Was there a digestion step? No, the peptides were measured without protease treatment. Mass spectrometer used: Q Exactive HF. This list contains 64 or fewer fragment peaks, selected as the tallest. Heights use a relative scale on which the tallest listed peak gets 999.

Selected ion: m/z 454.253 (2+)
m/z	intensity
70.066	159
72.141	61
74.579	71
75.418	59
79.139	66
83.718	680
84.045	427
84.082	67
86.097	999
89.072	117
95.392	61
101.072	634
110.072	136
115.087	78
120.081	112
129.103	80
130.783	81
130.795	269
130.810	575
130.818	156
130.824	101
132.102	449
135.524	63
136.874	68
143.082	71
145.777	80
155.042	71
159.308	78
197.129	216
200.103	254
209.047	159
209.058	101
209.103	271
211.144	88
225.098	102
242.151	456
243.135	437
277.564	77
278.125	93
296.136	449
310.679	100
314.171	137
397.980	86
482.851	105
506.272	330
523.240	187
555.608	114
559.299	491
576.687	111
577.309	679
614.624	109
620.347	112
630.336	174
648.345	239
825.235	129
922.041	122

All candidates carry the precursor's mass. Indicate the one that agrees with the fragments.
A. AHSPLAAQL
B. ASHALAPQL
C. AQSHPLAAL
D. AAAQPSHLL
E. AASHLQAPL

A fits best. The number of matched b and y ions is 6 for A, 3 for B, 2 for C, 2 for D and 2 for E.

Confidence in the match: near certain
Peak annotations: Imm-L/I 86.10 | b6 577.31 | Imm-Q 101.07 | b6-H2O 559.30 | y2-H2O 242.15 | b3 296.14 | y1 132.10 | y2-NH3 243.14 | Imm-Q-NH3 84.05 | b5 506.27 | b2 209.10 | internal AQ 200.10 | b7 648.35 | b7-H2O 630.34 | Imm-P 70.07 | y3-NH3 314.17 | Imm-H 110.07 | a7 620.35 | internal HS 225.10 | b3-H2O 278.13 | internal PL 211.14 | internal AA-CO 115.09 | internal AA 143.08